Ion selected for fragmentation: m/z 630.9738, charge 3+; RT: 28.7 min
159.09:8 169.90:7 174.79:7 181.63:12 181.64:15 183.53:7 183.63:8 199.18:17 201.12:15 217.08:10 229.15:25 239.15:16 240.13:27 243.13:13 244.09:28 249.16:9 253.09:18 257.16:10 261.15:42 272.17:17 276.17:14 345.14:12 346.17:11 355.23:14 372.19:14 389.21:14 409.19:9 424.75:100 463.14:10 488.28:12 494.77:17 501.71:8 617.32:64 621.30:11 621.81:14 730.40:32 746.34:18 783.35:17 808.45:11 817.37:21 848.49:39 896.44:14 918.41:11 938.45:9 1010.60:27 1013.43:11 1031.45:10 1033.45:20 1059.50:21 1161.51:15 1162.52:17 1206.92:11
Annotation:
ion	m/z
y2 +KN	261.15
y3 +Q	389.21
y4 +V	488.28
y5 +E	617.32
y6 +I	730.40
b3 +LIQ	355.23
b6 +M[Oxidation]ED	746.34
b7 +A	817.37
b8 +T	918.41
b9 +D	1033.45
b10 +Q	1161.51
y3-NH3	372.19
y11-H2O++	621.81
a2	199.18
internal-TDQ	345.14
b10 isotope	1162.52
Possible sequences:
  LIQM[Oxidation]EDATDQIEVQKN - high
Modifications: oxidation on M4 | Elemental formula: C78H131N21O31S | Theoretical neutral mass: 1889.9041 Da | Mass error: -2.4 ppm | Bond coverage: 10 of 15 | Species: Saccharomyces cerevisiae

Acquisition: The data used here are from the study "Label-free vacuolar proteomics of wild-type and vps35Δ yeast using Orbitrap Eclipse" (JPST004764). The sample derives from Saccharomyces cerevisiae. Sample details: strain: BY4741; material: isolated vacuoles; genotype: wild type; time: stationary phase. Protein digestion was performed with trypsin. Instrument: Orbitrap Eclipse (fragmentation by HCD).